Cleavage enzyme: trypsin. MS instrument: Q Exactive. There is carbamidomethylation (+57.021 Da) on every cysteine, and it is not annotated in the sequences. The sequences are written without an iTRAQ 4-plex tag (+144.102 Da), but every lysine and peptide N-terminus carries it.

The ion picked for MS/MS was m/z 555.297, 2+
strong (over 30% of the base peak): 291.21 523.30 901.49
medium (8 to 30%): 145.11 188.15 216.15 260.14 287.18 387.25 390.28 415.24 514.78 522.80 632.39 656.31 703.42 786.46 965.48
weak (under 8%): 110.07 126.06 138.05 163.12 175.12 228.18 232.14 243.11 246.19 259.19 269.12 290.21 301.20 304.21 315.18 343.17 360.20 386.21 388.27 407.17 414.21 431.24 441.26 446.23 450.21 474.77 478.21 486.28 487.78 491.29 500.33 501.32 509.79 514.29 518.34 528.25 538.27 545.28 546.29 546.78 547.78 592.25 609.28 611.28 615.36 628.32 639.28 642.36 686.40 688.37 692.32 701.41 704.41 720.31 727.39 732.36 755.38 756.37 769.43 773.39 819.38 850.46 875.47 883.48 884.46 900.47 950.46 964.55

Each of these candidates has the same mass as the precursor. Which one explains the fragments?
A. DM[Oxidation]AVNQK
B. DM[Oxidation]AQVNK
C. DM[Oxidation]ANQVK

C fits best. The b and y ions that match come to 8 for A, 8 for B and 12 for C.

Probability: 0.99
Peak assignments: tag ion (145.11), a1 (232.14), b1 (260.14), y1 (291.21), b2-CH4SO (343.17), y2 (390.28), b2 (407.17), b3-CH4SO (414.21), a3 (450.21), b3 (478.21), y3-H2O (500.33), y3-NH3 (501.32), y3 (518.34), prec-CH4SO^2+ (523.30), b4-CH4SO (528.25), prec-H2O^2+ (546.29), prec-NH3^2+ (546.78), b4 (592.25), y4-NH3 (615.36), y4 (632.39), b5-CH4SO (656.31), y5-NH3 (686.40), a5 (692.32), y5 (703.42), b5 (720.31), b6-CH4SO (755.38), y6-CH4SO (786.46), b6 (819.38), y6 (850.46)